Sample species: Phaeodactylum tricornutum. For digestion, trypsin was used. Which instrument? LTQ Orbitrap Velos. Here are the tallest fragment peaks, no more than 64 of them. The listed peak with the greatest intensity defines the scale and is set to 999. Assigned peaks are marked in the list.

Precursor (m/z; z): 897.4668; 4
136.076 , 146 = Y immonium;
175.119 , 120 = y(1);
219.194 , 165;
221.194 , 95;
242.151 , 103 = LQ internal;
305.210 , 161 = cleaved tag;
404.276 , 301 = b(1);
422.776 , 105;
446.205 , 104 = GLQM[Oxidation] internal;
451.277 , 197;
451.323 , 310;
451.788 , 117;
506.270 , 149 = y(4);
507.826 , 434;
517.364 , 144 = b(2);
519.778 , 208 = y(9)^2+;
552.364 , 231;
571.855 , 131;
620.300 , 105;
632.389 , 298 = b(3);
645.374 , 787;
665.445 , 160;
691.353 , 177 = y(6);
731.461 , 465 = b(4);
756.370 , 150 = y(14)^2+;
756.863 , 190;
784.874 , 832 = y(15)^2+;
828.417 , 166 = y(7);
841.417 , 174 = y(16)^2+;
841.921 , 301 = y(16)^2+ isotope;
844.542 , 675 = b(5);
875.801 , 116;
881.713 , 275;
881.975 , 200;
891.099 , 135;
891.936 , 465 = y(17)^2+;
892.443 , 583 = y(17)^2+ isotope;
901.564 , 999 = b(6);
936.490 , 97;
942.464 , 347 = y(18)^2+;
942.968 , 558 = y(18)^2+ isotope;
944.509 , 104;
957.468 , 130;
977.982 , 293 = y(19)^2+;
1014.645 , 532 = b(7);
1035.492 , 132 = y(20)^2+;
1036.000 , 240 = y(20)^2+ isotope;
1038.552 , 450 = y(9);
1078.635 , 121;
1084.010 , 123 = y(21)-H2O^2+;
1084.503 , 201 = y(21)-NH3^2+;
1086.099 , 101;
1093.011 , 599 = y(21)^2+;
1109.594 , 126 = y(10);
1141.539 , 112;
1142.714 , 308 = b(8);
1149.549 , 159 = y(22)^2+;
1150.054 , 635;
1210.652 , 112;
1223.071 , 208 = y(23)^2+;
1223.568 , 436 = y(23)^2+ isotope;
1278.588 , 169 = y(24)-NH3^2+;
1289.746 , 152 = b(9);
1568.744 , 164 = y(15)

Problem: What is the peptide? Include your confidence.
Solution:
- [iTRAQ8plex]-VIDVLGLQM[Oxidation]IDDATTLGGDETAPLHANPAYR - 99%

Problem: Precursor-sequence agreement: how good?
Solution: The m/z calculates to 897.4646, so the error is +2.5 ppm.